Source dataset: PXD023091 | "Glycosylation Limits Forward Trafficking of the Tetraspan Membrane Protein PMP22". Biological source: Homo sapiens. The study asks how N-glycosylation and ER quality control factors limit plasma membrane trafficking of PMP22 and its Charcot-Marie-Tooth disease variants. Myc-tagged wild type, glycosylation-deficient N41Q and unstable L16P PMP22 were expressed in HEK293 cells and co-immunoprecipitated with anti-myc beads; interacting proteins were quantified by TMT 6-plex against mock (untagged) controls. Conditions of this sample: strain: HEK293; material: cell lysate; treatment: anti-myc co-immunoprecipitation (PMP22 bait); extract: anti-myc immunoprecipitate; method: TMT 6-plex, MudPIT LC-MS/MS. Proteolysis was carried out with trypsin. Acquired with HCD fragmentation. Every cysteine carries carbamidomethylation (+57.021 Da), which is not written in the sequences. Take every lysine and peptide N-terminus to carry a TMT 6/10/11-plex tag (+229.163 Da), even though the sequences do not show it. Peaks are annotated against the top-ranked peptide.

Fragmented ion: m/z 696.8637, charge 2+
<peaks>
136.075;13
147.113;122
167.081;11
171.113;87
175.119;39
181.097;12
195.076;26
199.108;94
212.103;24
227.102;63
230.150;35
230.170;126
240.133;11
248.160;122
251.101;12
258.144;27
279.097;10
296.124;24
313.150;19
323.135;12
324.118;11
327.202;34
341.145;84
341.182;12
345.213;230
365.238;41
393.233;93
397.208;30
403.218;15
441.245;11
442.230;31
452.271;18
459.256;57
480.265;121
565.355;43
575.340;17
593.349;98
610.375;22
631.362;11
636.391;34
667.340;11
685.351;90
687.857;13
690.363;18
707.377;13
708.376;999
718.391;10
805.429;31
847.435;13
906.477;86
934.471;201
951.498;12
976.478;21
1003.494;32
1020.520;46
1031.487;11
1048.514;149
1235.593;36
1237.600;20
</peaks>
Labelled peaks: y1 = 175.12, cleaved tag = 230.17, b4 = 631.36, precursor-18^2 = 687.86, b5 = 718.39, b6 = 847.44, b7 = 976.48
Leading candidate: SNSISEELER (prob. 0.90)
Intensity explained: 6%
Bond coverage: 5 of 9
From protein: KAT8 regulatory NSL complex subunit 1 (KANSL1, Q7Z3B3)
Taxon: Homo sapiens